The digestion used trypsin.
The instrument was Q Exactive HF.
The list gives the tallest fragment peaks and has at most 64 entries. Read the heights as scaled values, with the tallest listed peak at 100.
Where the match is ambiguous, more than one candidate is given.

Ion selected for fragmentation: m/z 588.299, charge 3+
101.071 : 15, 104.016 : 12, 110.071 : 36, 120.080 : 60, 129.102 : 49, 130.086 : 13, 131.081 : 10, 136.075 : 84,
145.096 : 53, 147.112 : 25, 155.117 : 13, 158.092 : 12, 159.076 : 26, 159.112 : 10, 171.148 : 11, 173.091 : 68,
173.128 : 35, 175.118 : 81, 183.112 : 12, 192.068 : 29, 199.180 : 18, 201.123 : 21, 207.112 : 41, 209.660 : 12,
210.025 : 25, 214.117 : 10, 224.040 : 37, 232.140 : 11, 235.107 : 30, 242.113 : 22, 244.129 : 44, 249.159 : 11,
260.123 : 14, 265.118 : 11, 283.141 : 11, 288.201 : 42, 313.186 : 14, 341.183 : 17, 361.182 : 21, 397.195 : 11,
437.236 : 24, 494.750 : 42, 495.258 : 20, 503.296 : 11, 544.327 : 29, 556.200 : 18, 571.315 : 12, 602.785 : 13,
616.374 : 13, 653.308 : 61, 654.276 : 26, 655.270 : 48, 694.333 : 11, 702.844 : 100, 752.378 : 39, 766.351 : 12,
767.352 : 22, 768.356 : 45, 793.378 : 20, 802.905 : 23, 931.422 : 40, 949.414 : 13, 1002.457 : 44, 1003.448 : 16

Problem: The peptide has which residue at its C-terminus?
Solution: The residue is arginine (R).

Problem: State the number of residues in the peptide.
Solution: Residues: 15.

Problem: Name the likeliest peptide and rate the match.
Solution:
1. TGTVVTTDDRNWELR: probable

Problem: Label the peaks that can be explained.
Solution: 131.081 is a2; 158.092 is y1-NH3; 159.076 is b2; 175.118 is y1; 242.113 is b3-H2O; 260.123 is b3; 288.201 is y2; 341.183 is b4-H2O; 437.236 is y6²⁺; 494.750 is y7²⁺; 602.785 is y9²⁺; 653.308 is y10²⁺; 694.333 is y11-NH3²⁺; 702.844 is y11²⁺; 752.378 is y12²⁺; 802.905 is y13²⁺

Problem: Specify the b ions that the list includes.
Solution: b2 and b3.

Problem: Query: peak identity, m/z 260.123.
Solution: Ion b3 is the peak at m/z 260.123: the first 3 residues (TGT), charge 1+.

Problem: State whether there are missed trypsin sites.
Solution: 1: after R10.